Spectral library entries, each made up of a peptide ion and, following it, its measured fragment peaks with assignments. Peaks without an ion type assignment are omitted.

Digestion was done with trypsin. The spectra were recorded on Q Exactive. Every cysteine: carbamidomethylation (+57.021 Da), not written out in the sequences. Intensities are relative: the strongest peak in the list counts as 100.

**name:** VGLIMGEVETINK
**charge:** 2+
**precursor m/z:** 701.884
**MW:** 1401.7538
Peak m/z   Rel. Int.  Ion
102.055    27         imm. E
104.053    12         imm. M
129.102    61         a2
130.086    29         y1-NH3
147.113    31         y1
157.097    11         b2
261.156    11         y2
270.181    100        b3
284.197    11         internal GLI
286.140    10         internal GEV
358.161    20         internal EVE
475.287    19         y4
889.464    60         y8
1020.504   63         y9
1133.588   9          y10
Certainty: 0.99